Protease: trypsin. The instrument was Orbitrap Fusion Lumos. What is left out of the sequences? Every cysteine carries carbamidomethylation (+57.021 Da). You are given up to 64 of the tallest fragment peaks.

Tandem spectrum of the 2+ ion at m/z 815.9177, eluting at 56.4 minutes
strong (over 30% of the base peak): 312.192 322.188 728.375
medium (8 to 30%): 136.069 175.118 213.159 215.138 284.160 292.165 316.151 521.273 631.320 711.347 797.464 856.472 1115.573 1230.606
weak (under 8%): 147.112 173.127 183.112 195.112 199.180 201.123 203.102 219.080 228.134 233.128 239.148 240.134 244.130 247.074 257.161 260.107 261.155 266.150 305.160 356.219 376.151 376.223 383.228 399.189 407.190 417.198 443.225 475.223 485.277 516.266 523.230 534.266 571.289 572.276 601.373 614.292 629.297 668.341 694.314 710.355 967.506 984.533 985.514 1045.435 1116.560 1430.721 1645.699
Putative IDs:
#1 VTTVDMQKPPPDFR (almost certain, 99%)
Modifications: none | Calculated mass: 1629.8185 Da | Precursor mass error: +1.5 ppm | Intensity explained: 63% | Cleavages seen: 10 of 13 | Measured neutral mass: 1629.821 Da
Assigned peaks: {"a2": 173.127, "y1": 175.118, "b2-H2O": 183.112, "int PP": 195.112, "b2": 201.123, "int TT": 203.102, "int DM-CO": 219.080, "int DM": 247.074, "int QK": 257.161, "int MQ": 260.107, "b3-H2O": 284.160, "int PPP": 292.165, "y2-NH3": 305.160, "int TVD": 316.151, "y2": 322.188, "b4-H2O": 383.228, "int TTVD": 417.198, "b8-H2O²⁺": 443.225, "b5": 516.266, "y4": 534.266, "y5-NH3": 614.292, "b6-H2O": 629.297, "y5": 631.320, "y6-H2O": 710.355, "y6-NH3": 711.347, "y6": 728.375, "y7": 856.472, "y8-NH3": 967.506, "y8": 984.533, "y9": 1115.573, "y10": 1230.606, "y12": 1430.721}